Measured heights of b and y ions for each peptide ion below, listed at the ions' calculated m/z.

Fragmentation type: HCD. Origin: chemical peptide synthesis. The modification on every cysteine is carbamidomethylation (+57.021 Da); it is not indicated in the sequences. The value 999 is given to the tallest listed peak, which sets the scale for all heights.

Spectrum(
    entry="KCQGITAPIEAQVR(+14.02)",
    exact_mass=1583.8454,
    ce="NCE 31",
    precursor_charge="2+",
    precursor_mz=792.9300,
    ions=[(189.1346, 240, "y1+"), (289.1329, 170, "b2+"), (417.1915, 70, "b3+"), (474.2129, 30, "b4+"), (487.2987, 130, "y4+"), (587.2970, 180, "b5+"), (616.3413, 30, "y5+"), (688.3447, 190, "b6+"), (728.8824, 80, "y13++"), (759.3818, 230, "b7+"), (826.4781, 989, "y7+"), (897.5153, 470, "y8+"), (998.5629, 999, "y9+"), (1098.5612, 20, "b10+"), (1111.6470, 130, "y10+"), (1168.6685, 490, "y11+"), (1296.7271, 400, "y12+"), (1456.7577, 170, "y13+")]
)

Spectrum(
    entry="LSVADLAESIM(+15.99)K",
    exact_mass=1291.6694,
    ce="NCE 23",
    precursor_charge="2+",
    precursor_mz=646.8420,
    ions=[(147.1128, 190, "y1+"), (201.1234, 539, "b2+"), (294.1482, 230, "y2+"), (300.1918, 310, "b3+"), (371.2289, 480, "b4+"), (407.2323, 120, "y3+"), (461.7311, 20, "y8++"), (486.2558, 390, "b5+"), (494.2643, 549, "y4+"), (497.2497, 30, "y9++"), (546.7839, 709, "y10++"), (590.2999, 180, "y11++"), (599.3399, 260, "b6+"), (623.3069, 609, "y5+"), (670.3770, 170, "b7+"), (694.3440, 999, "y6+"), (799.4196, 130, "b8+"), (807.4280, 380, "y7+"), (886.4517, 30, "b9+"), (922.4550, 759, "y8+"), (993.4921, 889, "y9+"), (999.5357, 10, "b10+"), (1092.5605, 330, "y10+"), (1146.5710, 70, "b11+"), (1179.5925, 150, "y11+")]
)

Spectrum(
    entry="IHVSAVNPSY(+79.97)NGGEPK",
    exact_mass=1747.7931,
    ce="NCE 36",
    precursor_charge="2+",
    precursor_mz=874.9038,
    ions=[(147.1128, 90, "y1+"), (244.1656, 350, "y2+"), (251.1503, 999, "b2+"), (350.2187, 440, "b3+"), (437.2507, 90, "b4+"), (487.2511, 110, "y5+"), (508.2878, 100, "b5+"), (601.2940, 100, "y6+"), (607.3562, 70, "b6+"), (721.3992, 70, "b7+"), (844.3237, 30, "y7+"), (931.3557, 20, "y8+"), (1028.4084, 320, "y9+"), (1142.4514, 150, "y10+"), (1241.5198, 60, "y11+"), (1399.5890, 120, "y13+"), (1498.6573, 50, "y14+")]
)

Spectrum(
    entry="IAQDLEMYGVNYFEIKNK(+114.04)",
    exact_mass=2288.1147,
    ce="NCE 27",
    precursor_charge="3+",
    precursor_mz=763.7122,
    ions=[(185.1284, 370, "b2+"), (261.1557, 240, "y1+"), (313.1870, 150, "b3+"), (375.1987, 270, "y2+"), (428.2140, 240, "b4+"), (446.7480, 70, "y6++"), (503.2936, 579, "y3+"), (528.2797, 50, "y7++"), (541.2980, 80, "b5+"), (585.3011, 120, "y8++"), (616.3777, 529, "y4+"), (634.8353, 60, "y9++"), (663.3461, 110, "y10++"), (670.3406, 180, "b6+"), (744.8777, 200, "y11++"), (745.4203, 759, "y5+"), (801.3811, 140, "b7+"), (810.3979, 240, "y12++"), (874.9193, 180, "y13++"), (892.4887, 999, "y6+"), (931.4613, 130, "y14++"), (964.4445, 140, "b8+"), (988.9747, 210, "y15++"), (1021.4659, 230, "b9+"), (1053.0040, 200, "y16++"), (1055.5520, 350, "y7+"), (1088.5226, 270, "y17++"), (1120.5343, 150, "b10+"), (1169.5950, 440, "y8+"), (1234.5773, 140, "b11+"), (1268.6633, 60, "y9+"), (1325.6848, 190, "y10+"), (1397.6406, 60, "b12+"), (1488.7482, 100, "y11+")]
)

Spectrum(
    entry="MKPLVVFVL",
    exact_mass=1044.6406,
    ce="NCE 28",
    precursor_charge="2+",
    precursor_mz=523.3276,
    ions=[(132.1019, 410, "y1+"), (231.1703, 380, "y2+"), (260.1427, 120, "b2+"), (334.7118, 30, "b6++"), (378.2387, 50, "y3+"), (408.2460, 160, "b7++"), (457.7802, 20, "b8++"), (569.3480, 100, "b5+"), (668.4164, 350, "b6+"), (786.5124, 60, "y7+"), (815.4848, 999, "b7+"), (914.5532, 310, "b8+")]
)

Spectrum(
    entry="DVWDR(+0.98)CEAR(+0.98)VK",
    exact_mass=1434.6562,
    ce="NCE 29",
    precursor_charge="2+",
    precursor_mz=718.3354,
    ions=[(147.1128, 509, "y1+"), (215.1026, 480, "b2+"), (246.1812, 529, "y2+"), (401.1819, 210, "b3+"), (403.2664, 270, "y3+"), (460.7346, 60, "y7++"), (474.3035, 310, "y4+"), (516.2089, 180, "b4+"), (611.2877, 539, "y9++"), (673.2940, 20, "b5+"), (763.3767, 999, "y6+"), (920.4619, 300, "y7+"), (1035.4888, 599, "y8+"), (1221.5681, 170, "y9+")]
)

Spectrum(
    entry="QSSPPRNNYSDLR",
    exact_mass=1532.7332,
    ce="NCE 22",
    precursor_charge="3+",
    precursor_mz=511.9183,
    ions=[(175.1190, 10, "y1+"), (216.0979, 216, "b2+"), (245.6346, 10, "y4++"), (288.2030, 968, "y2+"), (303.1299, 62, "b3+"), (327.1663, 51, "y5++"), (384.1878, 31, "y6++"), (403.2299, 113, "y3+"), (441.2092, 10, "y7++"), (490.2620, 824, "y4+"), (519.2598, 154, "y8++"), (567.7861, 834, "y9++"), (616.3126, 999, "y10++"), (623.7760, 175, "b11++"), (653.3365, 154, "b6+"), (659.8286, 772, "y11++"), (703.3445, 299, "y12++"), (767.3682, 31, "y6+"), (881.4112, 21, "y7+")]
)

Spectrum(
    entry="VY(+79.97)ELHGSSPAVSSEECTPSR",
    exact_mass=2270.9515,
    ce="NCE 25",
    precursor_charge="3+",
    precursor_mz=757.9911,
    ions=[(175.1190, 30, "y1+"), (262.1510, 10, "y2+"), (310.6447, 20, "y5++"), (343.1053, 30, "b2+"), (359.2037, 360, "y3+"), (375.1660, 30, "y6++"), (439.6873, 30, "y7++"), (460.2514, 200, "y4+"), (472.1479, 10, "b3+"), (477.1919, 40, "b8++"), (483.2033, 90, "y8++"), (525.7183, 80, "b9++"), (526.7193, 140, "y9++"), (561.2368, 779, "b10++"), (576.2535, 60, "y10++"), (610.7710, 420, "b11++"), (620.2820, 400, "y5+"), (654.2870, 250, "b12++"), (660.2985, 170, "y12++"), (697.8030, 30, "b13++"), (703.8145, 30, "y13++"), (722.2909, 60, "b5+"), (749.3246, 579, "y6+"), (762.3243, 60, "b14++"), (826.8456, 80, "b15++"), (866.3444, 40, "b7+"), (878.3672, 380, "y7+"), (953.3765, 160, "b8+"), (965.3993, 509, "y8+"), (1052.4313, 999, "y9+"), (1121.4663, 609, "b10+"), (1151.4998, 150, "y10+"), (1220.5348, 350, "b11+"), (1222.5369, 30, "y11+"), (1307.5668, 40, "b12+")]
)

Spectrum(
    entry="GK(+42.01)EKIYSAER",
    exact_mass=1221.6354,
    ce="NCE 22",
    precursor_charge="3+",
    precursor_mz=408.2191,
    ions=[(175.1190, 150, "y1+"), (188.1030, 10, "y3++"), (228.1343, 350, "b2+"), (231.6190, 80, "y4++"), (243.1396, 30, "b4++"), (299.6816, 80, "b5++"), (304.1616, 90, "y2+"), (313.1506, 150, "y5++"), (357.1768, 140, "b3+"), (375.1987, 300, "y3+"), (381.2133, 80, "b6++"), (424.7292, 40, "b7++"), (433.7402, 60, "y7++"), (462.2307, 999, "y4+"), (485.2718, 160, "b4+"), (498.2614, 440, "y8++"), (598.3559, 629, "b5+"), (738.3781, 80, "y6+"), (761.4192, 80, "b6+"), (848.4512, 10, "b7+")]
)

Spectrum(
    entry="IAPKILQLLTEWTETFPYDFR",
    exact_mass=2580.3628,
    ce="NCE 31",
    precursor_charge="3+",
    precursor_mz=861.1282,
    ions=[(175.1190, 100, "y1+"), (185.1284, 170, "b2+"), (282.1812, 80, "b3+"), (322.1874, 909, "y2+"), (349.1689, 110, "y5++"), (382.7551, 40, "b7++"), (410.2762, 40, "b4+"), (437.2143, 60, "y3+"), (439.2971, 60, "b8++"), (495.8391, 40, "b9++"), (523.3602, 110, "b5+"), (546.3630, 30, "b10++"), (600.2776, 60, "y4+"), (610.8843, 20, "b11++"), (636.4443, 80, "b6+"), (681.3117, 30, "y10++"), (697.3304, 999, "y5+"), (754.4478, 20, "b13++"), (764.5029, 180, "b7+"), (844.3988, 470, "y6+"), (877.5870, 210, "b8+"), (945.4465, 460, "y7+"), (990.6710, 90, "b9+"), (1074.4891, 380, "y8+"), (1091.7188, 30, "b10+"), (1175.5367, 470, "y9+"), (1220.7612, 150, "b11+"), (1234.6466, 10, "y20++"), (1361.6161, 170, "y10+"), (1490.6587, 70, "y11+"), (1591.7063, 90, "y12+")]
)

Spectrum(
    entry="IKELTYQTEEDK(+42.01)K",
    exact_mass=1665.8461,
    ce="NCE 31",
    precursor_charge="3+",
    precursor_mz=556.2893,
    ions=[(147.1128, 70, "y1+"), (242.1863, 110, "b2+"), (317.2183, 619, "y2+"), (371.2289, 130, "b3+"), (374.7156, 50, "b6++"), (396.1927, 60, "y6++"), (432.2453, 230, "y3+"), (438.7449, 40, "b7++"), (460.2220, 30, "y7++"), (484.3130, 70, "b4+"), (541.7537, 10, "y8++"), (561.2878, 500, "y4+"), (585.3607, 190, "b5+"), (690.3304, 500, "y5+"), (748.4240, 170, "b6+"), (777.3883, 80, "y12++"), (791.3781, 999, "y6+"), (876.4825, 80, "b7+"), (919.4367, 130, "y7+"), (977.5302, 10, "b8+"), (1082.5000, 40, "y8+"), (1183.5477, 20, "y9+")]
)

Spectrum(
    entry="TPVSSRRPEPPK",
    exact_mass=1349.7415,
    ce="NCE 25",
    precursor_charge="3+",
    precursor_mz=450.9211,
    ions=[(147.1128, 30, "y1+"), (171.1128, 91, "y3++"), (199.1077, 81, "b2+"), (244.1656, 40, "y2+"), (298.1761, 10, "b3+"), (341.2183, 323, "y3+"), (392.7249, 50, "b7++"), (441.2512, 20, "b8++"), (505.7725, 999, "b9++"), (527.2936, 121, "y9++"), (554.2989, 605, "b10++"), (567.3137, 20, "y5+"), (576.8278, 373, "y10++"), (602.8253, 61, "b11++"), (625.3542, 353, "y11++")]
)

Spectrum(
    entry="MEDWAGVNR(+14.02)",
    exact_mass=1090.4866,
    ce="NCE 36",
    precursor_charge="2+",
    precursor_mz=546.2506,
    ions=[(189.1346, 999, "y1+"), (261.0904, 310, "b2+"), (303.1775, 110, "y2+"), (376.1173, 370, "b3+"), (402.2459, 40, "y3+"), (459.2674, 829, "y4+"), (530.3045, 939, "y5+"), (716.3839, 699, "y6+"), (831.4108, 919, "y7+"), (960.4534, 290, "y8+")]
)

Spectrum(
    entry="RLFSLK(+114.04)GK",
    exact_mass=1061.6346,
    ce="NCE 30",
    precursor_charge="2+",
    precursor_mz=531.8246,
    ions=[(147.1128, 270, "y1+"), (204.1343, 919, "y2+"), (270.1924, 60, "b2+"), (417.2609, 170, "b3+"), (430.2610, 60, "b6++"), (446.2722, 380, "y3+"), (458.7718, 40, "b7++"), (504.2929, 120, "b4+"), (559.3562, 80, "y4+"), (617.3770, 579, "b5+"), (646.3882, 130, "y5+"), (793.4567, 110, "y6+"), (859.5148, 999, "b6+"), (906.5407, 140, "y7+"), (916.5363, 539, "b7+")]
)